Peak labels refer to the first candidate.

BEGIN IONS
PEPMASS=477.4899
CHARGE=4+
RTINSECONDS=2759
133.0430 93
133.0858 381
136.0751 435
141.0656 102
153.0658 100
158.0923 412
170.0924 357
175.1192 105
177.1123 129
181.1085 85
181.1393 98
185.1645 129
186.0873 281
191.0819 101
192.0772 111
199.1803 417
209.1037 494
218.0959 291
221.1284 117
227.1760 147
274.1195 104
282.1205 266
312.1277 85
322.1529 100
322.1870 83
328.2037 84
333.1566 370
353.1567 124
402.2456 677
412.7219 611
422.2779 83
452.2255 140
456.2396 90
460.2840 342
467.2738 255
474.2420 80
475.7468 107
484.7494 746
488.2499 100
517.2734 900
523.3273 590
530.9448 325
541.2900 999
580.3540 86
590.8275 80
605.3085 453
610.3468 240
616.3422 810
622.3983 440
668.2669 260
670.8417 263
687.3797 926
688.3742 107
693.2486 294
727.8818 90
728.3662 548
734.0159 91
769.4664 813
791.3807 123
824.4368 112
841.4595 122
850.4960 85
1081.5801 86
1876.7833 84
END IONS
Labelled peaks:
ion	m/z
y1 +R	175.1192
y4 +GVA	402.2456
y5 +N[+0.9840]	517.2734
y6 +V	616.3422
y7 +A	687.3797
y8 +H	824.4368
y8^2	412.7219
y9^2 +S	456.2396
y10^2 +G	484.7494
y11 +I	1081.5801
y11^2	541.2900
y12^2 +V	590.8275
y13^2 +C[+57.0215]	670.8417
y15^3 +HL	530.9448
y1-NH3	158.0923
y10-H2O^2	475.7468
a2	218.0959
int AH-CO	181.1085
int AH	209.1037
int GSH	282.1205
int AHL	322.1870
int GSHA	353.1567
imm(C(cam))	133.0430
Possible sequences:
* NMAHLC[+57.0215]VIGSHAVN[+0.9840]GVAR: near certain
PTMs: carbamidomethylation on C6 and deamidation on N14
Formula: C79H131N27O24S2
Precursor error: +0.2 ppm
Protein match: Glycogen phosphorylase, brain form (PYGB, P11216)
Location: 441-458
Neutral mass: 1905.930 Da
Residues the ladder does not order: N1-A3, H4-L5, G15-A17

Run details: Sample origin: Homo sapiens. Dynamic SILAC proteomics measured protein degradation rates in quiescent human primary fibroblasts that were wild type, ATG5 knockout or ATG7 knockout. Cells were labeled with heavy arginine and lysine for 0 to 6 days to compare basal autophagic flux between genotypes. Sample details: strain: HCA2-hTert; material: primary fibroblasts; genotype: ATG7 knockout; treatment: heavy SILAC labeling (13C6 Arg, 13C6 Lys); time: 4 days of labeling; medium: SILAC MEM with 15% dialyzed FBS; setting: confluent quiescent culture. Fragment ions were generated by HCD.